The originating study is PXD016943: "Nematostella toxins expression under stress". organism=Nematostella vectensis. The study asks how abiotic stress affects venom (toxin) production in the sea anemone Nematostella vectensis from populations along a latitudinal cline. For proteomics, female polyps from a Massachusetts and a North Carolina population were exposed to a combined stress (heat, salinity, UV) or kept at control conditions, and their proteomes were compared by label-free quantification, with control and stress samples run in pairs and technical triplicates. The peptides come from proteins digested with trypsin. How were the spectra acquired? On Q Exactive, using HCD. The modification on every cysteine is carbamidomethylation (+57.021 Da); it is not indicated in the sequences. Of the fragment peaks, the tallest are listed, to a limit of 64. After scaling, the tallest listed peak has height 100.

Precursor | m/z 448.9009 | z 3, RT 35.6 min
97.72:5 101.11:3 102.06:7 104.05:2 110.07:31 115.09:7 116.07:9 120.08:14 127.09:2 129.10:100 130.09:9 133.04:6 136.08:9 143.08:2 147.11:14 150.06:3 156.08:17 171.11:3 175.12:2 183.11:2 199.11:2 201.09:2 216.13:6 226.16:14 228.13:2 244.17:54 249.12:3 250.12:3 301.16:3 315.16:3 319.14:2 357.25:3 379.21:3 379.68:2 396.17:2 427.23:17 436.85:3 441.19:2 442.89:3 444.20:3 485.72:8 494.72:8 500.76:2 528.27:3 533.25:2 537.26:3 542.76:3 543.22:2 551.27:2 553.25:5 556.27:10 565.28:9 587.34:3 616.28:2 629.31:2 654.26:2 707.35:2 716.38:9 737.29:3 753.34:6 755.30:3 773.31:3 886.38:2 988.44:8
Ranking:
1) SKEFHEETLPK (confidence 99%)
Calculated mass: 1343.6721 Da
Precursor error: +6.5 ppm
Bond coverage: 9 of 10
Order not fixed by the main ion series: S1-K2
Assigned peaks:
| m/z | ion |
|---|---|
| 129.10 | y1-H2O |
| 244.17 | y2 |
| 110.07 | imm. H |
| 427.23 | y7 2+ |
| 226.16 | y2-H2O |
| 120.08 | imm. F |
| 147.11 | y1 |
| 556.27 | y9-H2O 2+ |
| 716.38 | y6 |
| 565.28 | y9 2+ |
| 130.09 | y1-NH3 |
| 988.44 | b8 |
| 494.72 | b8 2+ |
| 485.72 | b8-H2O 2+ |
| 102.06 | imm. E |
| 216.13 | b2 |
| 315.16 | b5 2+ |
| 357.25 | y3 |
| 542.76 | b9-NH3 2+ |
| 101.11 | imm. K |
| 587.34 | y5 |
| 444.20 | b7 2+ |
| 442.89 | p-H2O 3+ |
| 551.27 | b9 2+ |
| 629.31 | b5 |
| 500.76 | y8 2+ |
| 379.68 | b6 2+ |
| 543.22 | internal EFHE |
| 199.11 | b2-NH3 |